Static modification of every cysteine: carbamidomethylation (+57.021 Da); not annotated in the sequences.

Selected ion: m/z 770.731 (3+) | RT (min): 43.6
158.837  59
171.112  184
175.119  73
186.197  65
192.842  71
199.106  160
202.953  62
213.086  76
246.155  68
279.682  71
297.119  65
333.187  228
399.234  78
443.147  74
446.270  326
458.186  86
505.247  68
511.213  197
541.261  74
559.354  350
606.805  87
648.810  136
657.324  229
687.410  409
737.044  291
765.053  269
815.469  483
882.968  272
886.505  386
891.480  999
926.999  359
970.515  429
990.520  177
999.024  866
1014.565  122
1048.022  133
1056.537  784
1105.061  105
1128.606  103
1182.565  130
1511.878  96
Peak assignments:
  175.119 y1
  246.155 y2
  333.187 y3
  446.270 y4
  559.354 y5
  687.410 y6
  815.469 y7
  886.505 y8
  1014.565 y9
  1128.606 y10
  891.480 y16 2+
  926.999 y17 2+
  970.515 y18 2+
  999.024 y19 2+
  1056.537 y20 2+
  1105.061 y21 2+
  737.044 y21 3+
  199.106 b2
  458.186 b5
  1182.565 b12
  648.810 b13 2+
  399.234 y7-H2O 2+
  882.968 y16-NH3 2+
  990.520 y19-NH3 2+
  1048.022 y20-NH3 2+
  511.213 b6-H2O
  171.112 a2
  765.053 precursor-NH3 3+
  213.086 int PD
Peptide candidates:
  TPDGSAPTRDALNQAQQIISAR: 0.99
Chemical formula: C95H160N32O35
Share of listed intensity explained: 89%
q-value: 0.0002
Neutral mass: 2309.171 Da
Residues the ladder does not order: P7-L12

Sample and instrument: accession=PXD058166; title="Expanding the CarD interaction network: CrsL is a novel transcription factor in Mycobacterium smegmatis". Origin (species): Mycolicibacterium smegmatis. Experimental condition: material: cells; genotype: CarD-FLAG; treatment: anhydrotetracycline induction; dose: 1 ng/mL anhydrotetracycline; time: stationary phase (24 h); medium: Middlebrook 7H9 with 0.2% glycerol and 0.05% Tween 80; extract: anti-FLAG immunoprecipitation eluate. Digestion was done with trypsin. MS instrument: Orbitrap Fusion Lumos | fragmentation: HCD.